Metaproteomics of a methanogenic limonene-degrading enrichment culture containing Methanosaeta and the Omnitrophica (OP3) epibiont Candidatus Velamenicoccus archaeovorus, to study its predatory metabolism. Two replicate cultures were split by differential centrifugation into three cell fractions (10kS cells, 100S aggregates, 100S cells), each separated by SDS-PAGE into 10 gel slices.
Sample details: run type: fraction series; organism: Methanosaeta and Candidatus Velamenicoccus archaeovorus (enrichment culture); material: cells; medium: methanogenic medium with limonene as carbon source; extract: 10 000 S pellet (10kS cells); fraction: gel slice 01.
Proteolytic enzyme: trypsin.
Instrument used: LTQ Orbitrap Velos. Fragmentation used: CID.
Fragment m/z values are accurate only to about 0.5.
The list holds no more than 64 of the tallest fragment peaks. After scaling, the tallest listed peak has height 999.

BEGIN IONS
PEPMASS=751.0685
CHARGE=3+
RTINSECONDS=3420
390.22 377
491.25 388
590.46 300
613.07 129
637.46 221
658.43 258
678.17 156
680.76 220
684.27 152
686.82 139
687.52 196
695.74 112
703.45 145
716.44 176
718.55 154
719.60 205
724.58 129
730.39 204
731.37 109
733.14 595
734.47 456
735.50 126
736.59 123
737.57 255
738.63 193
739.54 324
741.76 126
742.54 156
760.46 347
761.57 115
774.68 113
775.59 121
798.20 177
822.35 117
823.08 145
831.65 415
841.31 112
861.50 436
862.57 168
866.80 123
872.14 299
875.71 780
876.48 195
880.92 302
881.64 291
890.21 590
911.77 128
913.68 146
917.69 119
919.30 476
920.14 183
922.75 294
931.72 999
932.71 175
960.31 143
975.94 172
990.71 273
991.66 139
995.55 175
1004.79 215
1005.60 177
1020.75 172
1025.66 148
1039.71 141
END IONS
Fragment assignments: 390.22 -> y4; 491.25 -> y5 +T; 590.46 -> y6 +V; 703.45 -> y7 +L; 760.46 -> y8 +G; 861.50 -> y9 +T; 831.65 -> b16++; 880.92 -> b17++ +V; 931.72 -> b18++ +T; 960.31 -> b19++ +G; 995.55 -> b20++ +A; 761.57 -> y8 13C; 862.57 -> y9 13C
Possible identities:
  LLTGNKEDIGYSVTGLVTGASR [probable]
PTMs: none; Calculated monoisotopic mass: 2250.1856 Da; Precursor mass error: -0.8 ppm; Backbone bonds with an ion: 8 of 21; Measured neutral mass: 2250.184 Da; Residues whose order the peaks leave open: L1-V13, S21-R22